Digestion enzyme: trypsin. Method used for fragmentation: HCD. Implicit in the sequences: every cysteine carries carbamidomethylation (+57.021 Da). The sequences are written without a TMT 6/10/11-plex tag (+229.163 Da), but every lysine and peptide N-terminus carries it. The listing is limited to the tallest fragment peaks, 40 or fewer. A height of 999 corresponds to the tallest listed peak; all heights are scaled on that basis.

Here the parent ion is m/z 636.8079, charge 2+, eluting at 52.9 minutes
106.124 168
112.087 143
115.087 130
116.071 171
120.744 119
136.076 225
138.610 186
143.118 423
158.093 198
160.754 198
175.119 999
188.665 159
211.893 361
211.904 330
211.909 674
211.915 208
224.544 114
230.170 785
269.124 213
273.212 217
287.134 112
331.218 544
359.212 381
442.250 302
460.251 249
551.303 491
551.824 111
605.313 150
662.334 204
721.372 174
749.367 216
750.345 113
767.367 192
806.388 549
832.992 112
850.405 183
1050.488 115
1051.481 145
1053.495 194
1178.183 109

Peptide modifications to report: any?
Yes. Present: oxidation on M2.

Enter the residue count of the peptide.
9 amino acid residues.

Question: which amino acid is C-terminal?
R = arginine.

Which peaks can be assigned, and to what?
imm. R-NH3 112.087, imm. Y 136.076, y1-NH3 158.093, y1 175.119, whole tag 230.170, y2-NH3 287.134, a1 331.218, b1 359.212, y4-H2O 442.250, y4 460.251, b3-CH4SO 605.313, b4-CH4SO 662.334, y7-H2O 749.367, y7-NH3 750.345, y7 767.367, b6-CH4SO 806.388, y8-CH4SO 850.405

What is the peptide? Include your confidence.
  EM[+15.9949]YGSGVER - 0.98

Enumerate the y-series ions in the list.
y1, y4 and y7.

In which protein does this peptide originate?
Replication factor C subunit 3 (RfC38, Q7KLW6), residues 97 to 105.